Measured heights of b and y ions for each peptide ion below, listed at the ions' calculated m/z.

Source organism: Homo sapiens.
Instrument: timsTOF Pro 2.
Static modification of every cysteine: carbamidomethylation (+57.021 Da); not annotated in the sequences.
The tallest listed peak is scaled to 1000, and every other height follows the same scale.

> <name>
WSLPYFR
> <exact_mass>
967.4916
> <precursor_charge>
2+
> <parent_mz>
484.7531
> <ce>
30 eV
|ProductMz|intensity|label|
|:---|:---|:---|
|794.387|127|b6|
|782.420|745|y6|
|695.388|413|y5|
|582.303|1000|y4|
|485.251|143|y3|
|484.255|283|b4|
|387.203|283|b3|

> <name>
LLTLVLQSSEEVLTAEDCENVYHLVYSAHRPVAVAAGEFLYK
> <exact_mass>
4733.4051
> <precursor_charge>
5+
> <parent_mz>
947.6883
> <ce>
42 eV
|ProductMz|intensity|label|
|:---|:---|:---|
|1657.816|523|b29 2+|
|1428.720|195|b25 2+|
|1312.736|398|b12|
|1245.668|641|y22 2+|
|1213.667|1000|b11|
|1196.134|938|y21 2+|
|1114.602|383|y20 2+|
|1046.073|70|y19 2+|
|989.531|430|y18 2+|
|955.582|320|b9|
|939.997|539|y17 2+|
|868.550|578|b8|
|858.465|820|y16 2+|
|827.430|188|y7|
|814.949|70|y15 2+|
|781.518|586|b7|
|756.393|562|y6|
|653.460|633|b6|
|570.329|664|y4|
|540.376|547|b5|
|441.307|594|b4|
|423.260|852|y3|
|328.223|805|b3|
|310.176|391|y2|

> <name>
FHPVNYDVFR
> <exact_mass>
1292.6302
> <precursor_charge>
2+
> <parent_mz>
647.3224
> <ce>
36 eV
|ProductMz|intensity|label|
|:---|:---|:---|
|1009.510|1000|y8|
|912.457|348|y7|
|813.389|532|y6|
|536.283|229|y4|
|285.135|458|b2|

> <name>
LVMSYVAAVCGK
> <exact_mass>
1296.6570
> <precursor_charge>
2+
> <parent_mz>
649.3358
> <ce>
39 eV
|ProductMz|intensity|label|
|:---|:---|:---|
|1085.512|505|y10|
|954.471|509|y9|
|867.439|161|y8|
|835.438|197|b8|
|704.376|430|y7|
|605.308|548|y6|
|594.296|355|b5|
|534.270|1000|y5|
|463.233|627|y4|
|431.232|333|b4|
|364.165|642|y3|
|344.200|226|b3|
|213.160|190|b2|

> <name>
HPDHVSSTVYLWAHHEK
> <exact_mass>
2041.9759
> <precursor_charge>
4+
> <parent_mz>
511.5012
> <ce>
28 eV
|ProductMz|intensity|label|
|:---|:---|:---|
|861.385|850|b8|
|807.390|1000|y6|
|673.305|390|b6|
|621.310|730|y5|
|487.205|540|b4|

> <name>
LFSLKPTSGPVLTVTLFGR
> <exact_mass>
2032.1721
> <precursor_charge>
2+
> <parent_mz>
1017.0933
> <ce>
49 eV
|ProductMz|intensity|label|
|:---|:---|:---|
|1444.816|700|y14|
|1246.715|290|y12|
|1102.662|630|y10|
|931.525|760|b9|
|906.541|690|y8|
|793.457|480|y7|
|787.471|630|b7|
|692.409|850|y6|
|686.424|180|b6|
|593.341|540|y5|
|589.371|1000|b5|
|492.293|410|y4|
|461.276|920|b4|
|379.209|700|y3|
|348.192|900|b3|
|261.160|760|b2|

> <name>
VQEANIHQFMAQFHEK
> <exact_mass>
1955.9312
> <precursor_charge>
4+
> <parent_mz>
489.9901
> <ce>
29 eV
|ProductMz|intensity|label|
|:---|:---|:---|
|920.458|85|b8|
|890.419|368|y7|
|759.378|462|y6|
|688.341|821|y5|
|651.806|1000|y10 2+|
|583.277|594|y9 2+|
|560.283|679|y4|
|534.267|632|b9 2+|
|428.214|85|b4|
|413.214|727|y3|

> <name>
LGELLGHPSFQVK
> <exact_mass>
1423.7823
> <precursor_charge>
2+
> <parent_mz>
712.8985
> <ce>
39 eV
|ProductMz|intensity|label|
|:---|:---|:---|
|1311.706|346|y12|
|1278.684|513|b12|
|1179.616|269|b11|
|1125.641|327|y10|
|1051.557|539|b10|
|1012.557|1000|y9|
|904.489|455|b9|
|899.473|526|y8|
|842.452|763|y7|
|720.404|609|b7|
|705.393|449|y6|
|608.340|314|y5|
|583.345|801|b6|
|526.324|494|b5|
|521.308|269|y4|
|413.239|346|b4|
|300.155|429|b3|

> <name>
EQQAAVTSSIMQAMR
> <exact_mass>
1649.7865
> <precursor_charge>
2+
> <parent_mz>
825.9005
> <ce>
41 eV
|ProductMz|intensity|label|
|:---|:---|:---|
|1393.693|257|y13|
|1265.634|98|y12|
|1194.597|437|y11|
|1123.560|667|y10|
|1024.491|907|y9|
|923.444|333|y8|
|902.421|628|b9|
|836.412|579|y7|
|815.389|131|b8|
|749.380|459|y6|
|728.357|853|b7|
|636.296|1000|y5|
|627.310|421|b6|
|528.241|853|b5|
|505.255|257|y4|
|457.204|372|b4|
|386.167|814|b3|
|377.197|361|y3|
|258.108|355|b2|

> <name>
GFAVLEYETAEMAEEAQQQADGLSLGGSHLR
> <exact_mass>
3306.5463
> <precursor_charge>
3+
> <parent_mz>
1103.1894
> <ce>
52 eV
|ProductMz|intensity|label|
|:---|:---|:---|
|1566.798|238|y15|
|1438.740|151|y14|
|1410.641|659|y26 2+|
|1346.119|627|y25 2+|
|1264.588|460|y24 2+|
|1182.623|516|y12|
|1149.543|437|y22 2+|
|1111.585|325|y11|
|1081.520|190|b10|
|1049.503|865|y20 2+|
|996.559|1000|y10|
|983.982|770|y19 2+|
|909.435|222|b8|
|826.453|619|y8|
|780.393|437|b7|
|739.421|437|y7|
|655.844|643|y13 2+|
|626.337|516|y6|
|617.329|357|b6|
|569.315|206|y5|
|488.287|707|b5|
|276.134|627|b3|

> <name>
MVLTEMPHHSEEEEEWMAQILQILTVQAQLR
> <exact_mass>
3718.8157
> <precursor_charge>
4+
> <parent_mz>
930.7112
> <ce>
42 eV
|ProductMz|intensity|label|
|:---|:---|:---|
|1395.868|369|y12|
|1340.098|506|b22 2+|
|1292.576|250|b11|
|1282.784|202|y11|
|1219.527|375|b20 2+|
|1169.700|322|y10|
|1162.985|1000|b19 2+|
|1098.955|423|b18 2+|
|1063.437|292|b17 2+|
|1041.641|244|y9|
|997.917|167|b16 2+|
|928.557|810|y8|
|904.877|560|b15 2+|
|815.473|494|y7|
|714.426|506|y6|
|705.331|357|b6|
|615.357|464|y5|
|585.354|810|y10 2+|
|487.299|601|y4|
|445.248|322|b4|
|416.262|506|y3|
|231.116|619|b2|

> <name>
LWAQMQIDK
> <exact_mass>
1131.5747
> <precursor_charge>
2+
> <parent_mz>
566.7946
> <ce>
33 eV
|ProductMz|intensity|label|
|:---|:---|:---|
|1019.498|464|y8|
|871.449|159|b7|
|833.419|1000|y7|
|762.381|517|y6|
|758.365|386|b6|
|634.323|275|y5|
|503.282|449|y4|
|371.208|353|b3|
|300.171|928|b2|

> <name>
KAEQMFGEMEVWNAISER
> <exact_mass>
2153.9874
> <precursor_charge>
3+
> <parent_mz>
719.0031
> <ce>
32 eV
|ProductMz|intensity|label|
|:---|:---|:---|
|1280.565|519|b11|
|1181.497|570|b10|
|1103.548|437|y9|
|1052.454|370|b9|
|921.413|629|b8|
|875.437|163|y7|
|735.349|222|b6|
|733.826|533|b12 2+|
|689.358|970|y6|
|617.798|504|y10 2+|
|588.281|341|b5|
|575.315|629|y5|
|526.731|504|b9 2+|
|504.278|459|y4|
|487.756|852|y8 2+|
|391.194|1000|y3|